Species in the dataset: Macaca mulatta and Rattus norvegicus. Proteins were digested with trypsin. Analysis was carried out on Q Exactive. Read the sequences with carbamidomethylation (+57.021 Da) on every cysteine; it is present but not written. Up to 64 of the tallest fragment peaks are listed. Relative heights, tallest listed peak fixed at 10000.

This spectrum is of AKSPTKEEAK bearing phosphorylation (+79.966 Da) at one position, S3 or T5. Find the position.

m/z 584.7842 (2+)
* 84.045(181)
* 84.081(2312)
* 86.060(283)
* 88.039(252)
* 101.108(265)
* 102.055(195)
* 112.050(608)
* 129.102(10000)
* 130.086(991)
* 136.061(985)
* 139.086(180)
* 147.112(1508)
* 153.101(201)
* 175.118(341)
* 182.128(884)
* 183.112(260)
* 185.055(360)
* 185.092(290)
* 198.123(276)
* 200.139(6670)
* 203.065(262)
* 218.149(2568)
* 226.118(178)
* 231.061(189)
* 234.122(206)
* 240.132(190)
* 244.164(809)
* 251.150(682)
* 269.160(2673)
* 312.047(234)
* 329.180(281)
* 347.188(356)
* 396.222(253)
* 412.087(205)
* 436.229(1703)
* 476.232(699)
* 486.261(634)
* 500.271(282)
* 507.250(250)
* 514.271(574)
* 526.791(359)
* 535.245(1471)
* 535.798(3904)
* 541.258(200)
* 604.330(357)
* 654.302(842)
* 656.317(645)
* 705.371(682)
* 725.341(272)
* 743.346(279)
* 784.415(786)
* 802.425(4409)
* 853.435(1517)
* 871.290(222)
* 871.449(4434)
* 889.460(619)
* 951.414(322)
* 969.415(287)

The peptide is AKS[+79.9663]PTKEEAK; the site is S3. S3 fits y6 at 705.371 and y7 at 802.425; the alternative, T5, fails to.

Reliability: 99%
Fragment annotation: 147.11 y1 | 218.15 y2 | 347.19 y3 | 476.23 y4 | 604.33 y5 | 705.37 y6 | 802.43 y7 | 969.42 y8 | 200.14 b2 | 951.41 b8 | 129.10 y1-H2O | 130.09 y1-NH3 | 329.18 y3-H2O | 784.42 y7-H2O | 871.45 y8-H3PO4 | 436.23 y8-H3PO4^2+ | 500.27 y9-H3PO4^2+ | 182.13 b2-H2O | 183.11 b2-NH3 | 269.16 b3-H3PO4 | 853.44 b8-H3PO4 | 535.80 precursor-H3PO4^2+ | 656.32 internal PTKEEA | 84.05 E-H2O immonium | 84.08 K-NH3 immonium | 101.11 K immonium | 102.06 E immonium